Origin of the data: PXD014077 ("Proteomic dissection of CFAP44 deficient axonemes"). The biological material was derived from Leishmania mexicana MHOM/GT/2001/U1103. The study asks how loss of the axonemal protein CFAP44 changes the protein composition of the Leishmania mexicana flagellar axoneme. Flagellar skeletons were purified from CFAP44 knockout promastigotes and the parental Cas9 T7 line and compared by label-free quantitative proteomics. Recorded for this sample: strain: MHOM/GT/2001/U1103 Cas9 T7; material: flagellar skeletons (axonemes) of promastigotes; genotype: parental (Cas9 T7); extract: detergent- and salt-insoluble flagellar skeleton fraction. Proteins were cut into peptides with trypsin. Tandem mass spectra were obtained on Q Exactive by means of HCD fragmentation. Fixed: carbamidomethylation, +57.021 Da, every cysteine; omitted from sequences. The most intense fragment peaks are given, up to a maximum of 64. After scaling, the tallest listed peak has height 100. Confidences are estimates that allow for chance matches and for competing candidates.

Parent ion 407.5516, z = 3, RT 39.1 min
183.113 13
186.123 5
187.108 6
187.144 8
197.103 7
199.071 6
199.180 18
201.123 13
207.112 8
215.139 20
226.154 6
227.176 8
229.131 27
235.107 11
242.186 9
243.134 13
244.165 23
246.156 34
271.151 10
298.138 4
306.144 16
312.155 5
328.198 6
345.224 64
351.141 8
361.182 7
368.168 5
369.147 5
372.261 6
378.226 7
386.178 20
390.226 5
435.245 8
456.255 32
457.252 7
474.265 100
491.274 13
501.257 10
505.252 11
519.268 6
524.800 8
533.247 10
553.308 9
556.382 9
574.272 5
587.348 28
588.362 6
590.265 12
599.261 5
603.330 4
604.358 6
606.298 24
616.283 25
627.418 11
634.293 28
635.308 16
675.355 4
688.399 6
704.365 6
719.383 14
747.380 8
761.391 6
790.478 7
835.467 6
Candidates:
1. DGGRFTLEVAR	99%
Modified residues: none
Calculated monoisotopic mass: 1219.6309 Da
Precursor error: +1.7 ppm
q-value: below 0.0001
Taxon: Leishmania mexicana
Fragment annotation: y4 = 474.265, y3 = 345.224, y2 = 246.156, y4-H2O = 456.255, y5 = 587.348, b6 = 634.293, y2-NH3 = 229.131, b6-H2O = 616.283, a6 = 606.298, TL internal = 215.139, b4 = 386.178, a7 = 719.383, LE internal = 243.134, a5 = 505.252, b5 = 533.247, GGR internal = 271.151, y10++ = 553.308, b7 = 747.380, TL-CO internal = 187.144, y9++ = 524.800, y6 = 688.399, y7 = 835.467, y3-NH3 = 328.198, b4-H2O = 368.168